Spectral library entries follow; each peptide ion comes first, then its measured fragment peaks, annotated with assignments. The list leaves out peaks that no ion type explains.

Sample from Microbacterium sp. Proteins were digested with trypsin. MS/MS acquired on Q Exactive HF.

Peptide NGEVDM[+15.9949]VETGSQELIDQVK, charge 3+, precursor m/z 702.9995
147.1125 / 0.67 (y1+)
155.0457 / 0.15 (b2-NH3+)
159.0770 / 0.24 (internal TG)
172.0716 / 0.78 (b2+)
216.0975 / 0.20 (internal SQ)
243.1348 / 0.17 (internal EL)
244.0923 / 0.61 (internal DQ)
246.1804 / 0.62 (y2+)
263.0691 / 0.58 (internal DM[+15.9949])
301.1148 / 0.91 (b3+)
356.2303 / 0.19 (y3-H2O+)
357.2130 / 0.16 (y3-NH3+)
362.1376 / 0.26 (internal VDM[+15.9949])
400.1830 / 0.26 (b4+)
489.2713 / 1.00 (y4+)
602.3514 / 0.71 (y5+)
715.4322 / 0.63 (y6+)
761.3082 / 0.17 (b7+)
844.4781 / 0.28 (y7+)
Match confidence: 0.99

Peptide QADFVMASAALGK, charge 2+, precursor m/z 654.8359
101.0715 / 0.15 (a1+)
104.0532 / 0.04 (immonium M)
120.0810 / 1.00 (immonium F)
129.1022 / 0.90 (y1-H2O+)
130.0865 / 0.19 (y1-NH3+)
147.1127 / 0.28 (y1+)
159.0769 / 0.04 (internal AS)
171.1131 / 0.38 (internal LG)
172.1082 / 0.17 (a2+)
182.0925 / 0.05 (b2-H2O+)
183.0766 / 0.05 (b2-NH3+)
200.1054 / 0.04 (b2+)
204.1346 / 0.17 (y2+)
230.1144 / 0.04 (internal ASA)
297.1196 / 0.13 (b3-H2O+)
298.1044 / 0.05 (b3-NH3+)
301.1505 / 0.04 (internal ASAA)
315.1297 / 0.06 (b3+)
317.2188 / 0.16 (y3+)
388.2543 / 0.04 (y4+)
444.1889 / 0.04 (b4-H2O+)
445.1734 / 0.16 (b4-NH3+)
459.2948 / 0.04 (y5+)
544.2425 / 0.04 (b5-NH3+)
546.3284 / 0.12 (y6+)
617.3599 / 0.17 (y7+)
748.4015 / 0.36 (y8+)
847.4644 / 0.11 (y9+)
974.4424 / 0.06 (b10-H2O+)
994.5525 / 0.05 (y10+)
1109.5684 / 0.11 (y11+)
1180.6022 / 0.04 (y12+)
Match confidence: 0.99

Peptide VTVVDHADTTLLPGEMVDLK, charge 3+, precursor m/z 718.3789
155.0815 / 0.03 (internal PG)
173.1287 / 0.12 (a2+)
183.1133 / 0.03 (b2-H2O+)
199.1815 / 0.05 (internal LL-CO)
201.1230 / 0.06 (b2+)
203.1027 / 0.03 (internal TT)
227.1750 / 0.05 (internal LL)
260.1966 / 0.28 (y2+)
284.1240 / 0.18 (internal PGE)
375.2226 / 0.05 (y3+)
415.1646 / 0.14 (internal PGEM)
474.2970 / 0.05 (y4+)
514.2334 / 0.11 (internal PGEMV)
605.3400 / 0.03 (y5+)
629.2583 / 0.22 (internal PGEMVD)
791.3987 / 0.20 (y7+)
837.4113 / 0.12 (b8+)
888.4498 / 1.00 (y8+)
938.4521 / 0.04 (b9+)
1001.5286 / 0.05 (y9+)
1021.4983 / 0.36 (b10-H2O+)
1039.5104 / 0.21 (b10+)
1134.5775 / 0.22 (b11-H2O+)
1152.5957 / 0.17 (b11+)
1265.6740 / 0.13 (b12+)
Match confidence: 0.99

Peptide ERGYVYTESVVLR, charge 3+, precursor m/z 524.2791
136.0758 / 1.00 (immonium Y)
158.0940 / 0.02 (y1-NH3+)
159.1131 / 0.08 (internal SV-CO)
175.1191 / 0.27 (y1+)
187.1079 / 0.03 (internal SV)
203.1037 / 0.06 (internal TE-CO)
213.1612 / 0.02 (internal VL)
231.0984 / 0.06 (internal TE)
237.1235 / 0.03 (internal YT-CO)
247.1084 / 0.05 (internal YT-H2O)
265.1180 / 0.02 (internal YT)
271.1765 / 0.06 (y2-NH3+)
288.2022 / 0.11 (y2+)
343.1722 / 0.02 (b3+)
387.2711 / 0.30 (y3+)
478.2382 / 0.02 (a4+)
486.3400 / 0.13 (y4+)
506.2350 / 0.12 (b4+)
573.3716 / 0.50 (y5+)
577.3093 / 0.18 (a5+)
605.3056 / 0.39 (b5+)
684.4048 / 0.02 (y6-H2O+)
702.4150 / 0.23 (y6+)
740.3755 / 0.09 (a6+)
768.3663 / 0.18 (b6+)
803.4594 / 0.16 (y7+)
851.4063 / 0.09 (b7-H2O+)
869.4171 / 0.05 (b7+)
998.4596 / 0.02 (b8+)
1067.4866 / 0.03 (b9-H2O+)
Match confidence: 0.99

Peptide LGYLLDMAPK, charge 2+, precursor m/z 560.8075
84.0814 / 0.04 (immonium K-NH3)
86.0970 / 0.62 (immonium L/I)
104.0534 / 0.02 (immonium M)
129.1021 / 0.05 (y1-H2O+)
130.0864 / 0.02 (y1-NH3+)
136.0757 / 1.00 (immonium Y)
143.1180 / 0.06 (a2+)
147.1129 / 0.05 (y1+)
171.1130 / 0.10 (b2+)
193.0975 / 0.03 (internal GY-CO)
221.0925 / 0.02 (internal GY)
226.1550 / 0.06 (y2-H2O+)
244.1656 / 0.38 (y2+)
249.1598 / 0.12 (internal YL-CO)
277.1540 / 0.04 (internal YL)
315.2018 / 0.07 (y3+)
318.1120 / 0.02 (internal DMA)
334.1762 / 0.18 (b3+)
342.2022 / 0.03 (internal LLD)
360.1596 / 0.02 (internal LDM)
419.2659 / 0.03 (a4+)
431.1951 / 0.04 (internal LDMA)
446.2437 / 0.09 (y4+)
447.2629 / 0.01 (b4+)
674.3533 / 0.21 (y6+)
787.4383 / 0.13 (y7+)
950.5036 / 0.04 (y8+)
1007.5256 / 0.11 (y9+)
Match confidence: 0.99